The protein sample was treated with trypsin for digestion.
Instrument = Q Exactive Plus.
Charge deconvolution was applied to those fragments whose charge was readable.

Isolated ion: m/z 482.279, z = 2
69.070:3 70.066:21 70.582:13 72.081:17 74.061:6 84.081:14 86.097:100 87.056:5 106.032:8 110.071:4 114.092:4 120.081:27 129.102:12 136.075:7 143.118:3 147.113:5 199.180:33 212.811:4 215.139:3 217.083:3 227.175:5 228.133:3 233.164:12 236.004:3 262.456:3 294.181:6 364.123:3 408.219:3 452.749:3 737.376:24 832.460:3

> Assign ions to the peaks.
147.113 -> y1, 294.181 -> y2, 408.219 -> y3, 737.376 -> y6, 227.175 -> b2, 129.102 -> y1-H2O, 832.460 -> y7-H2O, 199.180 -> a2, 217.083 -> int(SE), 228.133 -> int(LN), 84.081 -> imm K-NH3, 86.097 -> imm L/I, 87.056 -> imm N, 120.081 -> imm F

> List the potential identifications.
IISELNFK
Confidence: 95%

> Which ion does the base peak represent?
mz=86.097; ion=imm L/I; description=the immonium ion of leucine or isoleucine

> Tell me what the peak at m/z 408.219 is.
That peak, m/z 408.219, is y3: the last 3 residues (NFK), charge 1+.

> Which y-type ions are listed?
y1, y2, y3 and y6.